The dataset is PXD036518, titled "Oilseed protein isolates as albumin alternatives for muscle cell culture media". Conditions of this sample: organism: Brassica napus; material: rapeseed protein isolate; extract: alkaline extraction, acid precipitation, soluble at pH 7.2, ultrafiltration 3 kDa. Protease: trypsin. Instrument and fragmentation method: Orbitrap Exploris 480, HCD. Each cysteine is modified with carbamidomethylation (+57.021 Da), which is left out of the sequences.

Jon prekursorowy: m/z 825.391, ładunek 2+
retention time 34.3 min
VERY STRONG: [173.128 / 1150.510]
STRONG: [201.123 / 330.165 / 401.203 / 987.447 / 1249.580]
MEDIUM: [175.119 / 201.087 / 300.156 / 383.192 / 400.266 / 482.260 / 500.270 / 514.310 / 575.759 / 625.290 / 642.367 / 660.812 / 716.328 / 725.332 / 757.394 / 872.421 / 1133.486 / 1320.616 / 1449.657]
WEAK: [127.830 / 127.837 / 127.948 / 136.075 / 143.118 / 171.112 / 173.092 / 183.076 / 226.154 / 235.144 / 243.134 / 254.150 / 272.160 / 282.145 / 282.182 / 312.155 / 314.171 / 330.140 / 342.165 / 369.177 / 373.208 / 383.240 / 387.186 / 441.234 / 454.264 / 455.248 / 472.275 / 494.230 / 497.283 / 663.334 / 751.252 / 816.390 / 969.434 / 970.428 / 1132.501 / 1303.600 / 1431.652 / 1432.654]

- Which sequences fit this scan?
  SIEAVYDDDQNPKR
Match probability: 99%

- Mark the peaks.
  136.075 imm Y
143.118 int AV-28
171.112 int AV
173.092 int EA-28
173.128 a2
175.119 y1
183.076 int EA-18
201.087 int EA
201.123 b2
226.154 int PK
243.134 int IE
282.145 int EAV-18
300.156 int EAV
312.155 b3-18
314.171 int IEA
330.165 b3
373.208 a4
383.192 b4-18
383.240 y3-17
400.266 y3
401.203 b4
472.275 a5
482.260 b5-18
494.230 y8(2+)
497.283 y4-17
500.270 b5
514.310 y4
575.759 y9(2+)
625.290 y10(2+)
642.367 y5
660.812 y11(2+)
663.334 b6
716.328 y12-18(2+)
725.332 y12(2+)
757.394 y6
816.390 parent-18(2+)
872.421 y7
969.434 y8-18
970.428 y8-17
987.447 y8
1132.501 y9-18
1133.486 y9-17
1150.510 y9
1249.580 y10
1303.600 y11-17
1320.616 y11
1431.652 y12-18
1432.654 y12-18 isotope
1449.657 y12

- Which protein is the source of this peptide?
  Jacalin-type lectin domain-containing protein (HID58_021552, A0ABQ8CWR9, Brassica napus), residues 96 to 109; it is shared, with other genes numbering 2.

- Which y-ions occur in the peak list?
  y1, y3, y4, y5, y6, y7, y8, y9, y10, y11 and y12.

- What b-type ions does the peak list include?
  b2, b3, b4, b5 and b6.

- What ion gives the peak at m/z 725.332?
  The m/z 725.332 peak is y12(2+), meaning the last 12 residues (EAVYDDDQNPKR), charge 2+.